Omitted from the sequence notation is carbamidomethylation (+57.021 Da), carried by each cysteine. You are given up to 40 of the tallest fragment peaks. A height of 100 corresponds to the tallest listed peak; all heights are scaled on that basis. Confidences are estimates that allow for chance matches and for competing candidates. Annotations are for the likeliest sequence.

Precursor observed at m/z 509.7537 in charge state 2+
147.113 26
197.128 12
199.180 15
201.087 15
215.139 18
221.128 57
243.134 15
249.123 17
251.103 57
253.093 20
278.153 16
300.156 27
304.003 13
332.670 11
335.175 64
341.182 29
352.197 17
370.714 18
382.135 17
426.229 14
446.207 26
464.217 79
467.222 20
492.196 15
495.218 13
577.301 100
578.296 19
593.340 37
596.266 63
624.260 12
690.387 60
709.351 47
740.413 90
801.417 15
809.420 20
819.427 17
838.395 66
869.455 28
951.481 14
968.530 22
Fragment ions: 593.340 [y5]; 740.413 [y6 +F]; 370.714 [y6++]; 596.266 [b5]; 251.103 [a2]
Likeliest peptide: DYFGITFR
Assignment confidence: 0.90
Alternatives: none found
Modifications: none
Chemical formula: C49H67N11O13
Monoisotopic mass: 1017.4920 Da
Explained intensity: 21%
Bond coverage: 3 of 7
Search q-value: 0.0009
Probable second peptide in the scan: TLHDELEIIEGMK/3 at m/z 509.93, with 147.113 [y1]; 215.139 [b2]; 278.153 [y2]; 335.175 [y3]; 352.197 [b3]; 464.217 [y4]; 467.222 [b4]; 577.301 [y5]; 690.387 [y6]; 709.351 [b6]; 819.427 [y7]; 838.395 [b7]; 951.481 [b8]

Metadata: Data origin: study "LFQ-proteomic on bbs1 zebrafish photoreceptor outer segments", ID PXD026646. Organism of origin: Danio rerio. Digestion: trypsin. The peptide ions were fragmented by HCD; the mass spectrometer was Q Exactive HF.